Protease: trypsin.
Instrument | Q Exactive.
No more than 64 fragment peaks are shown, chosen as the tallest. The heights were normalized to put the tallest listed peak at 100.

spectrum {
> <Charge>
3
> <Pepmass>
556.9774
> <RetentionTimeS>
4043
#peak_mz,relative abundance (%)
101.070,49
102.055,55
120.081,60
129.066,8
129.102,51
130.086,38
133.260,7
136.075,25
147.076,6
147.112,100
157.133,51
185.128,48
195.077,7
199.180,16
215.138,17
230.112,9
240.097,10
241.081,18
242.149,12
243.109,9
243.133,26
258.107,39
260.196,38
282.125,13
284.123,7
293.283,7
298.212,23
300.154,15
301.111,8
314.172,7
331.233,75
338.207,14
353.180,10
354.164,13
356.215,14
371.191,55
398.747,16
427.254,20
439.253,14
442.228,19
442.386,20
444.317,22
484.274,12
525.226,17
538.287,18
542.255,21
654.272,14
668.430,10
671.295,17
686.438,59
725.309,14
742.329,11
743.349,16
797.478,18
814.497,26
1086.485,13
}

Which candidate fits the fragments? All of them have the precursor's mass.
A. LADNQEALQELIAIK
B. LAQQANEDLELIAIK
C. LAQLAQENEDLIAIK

A fits best. Counting the matched b and y ions gives 11 for A, 6 for B and 5 for C.

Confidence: 99%
What each peak is: 101.070 = Imm-Q, 102.055 = Imm-E, 129.102 = y1-H2O, 130.086 = y1-NH3, 147.112 = y1, 157.133 = a2, 185.128 = b2, 215.138 = internal EL-CO, 230.112 = internal QE-CO, 240.097 = internal QE-H2O, 242.149 = internal LQ, 243.109 = internal NQ, 243.133 = internal EL, 258.107 = internal QE, 260.196 = y2, 298.212 = internal LIA, 300.154 = b3, 301.111 = internal ADN, 314.172 = internal EAL, 331.233 = y3, 338.207 = internal ELI-H2O, 353.180 = internal LQE-H2O, 356.215 = internal ELI, 371.191 = internal LQE, 398.747 = y7-H2O(2+), 427.254 = internal ELIA, 442.228 = internal QEAL, 444.317 = y4, 484.274 = internal LQEL, 525.226 = b5-NH3, 542.255 = b5, 654.272 = b6-NH3, 668.430 = y6-H2O, 671.295 = b6, 686.438 = y6, 725.309 = b7-NH3, 742.329 = b7, 797.478 = y7-NH3, 814.497 = y7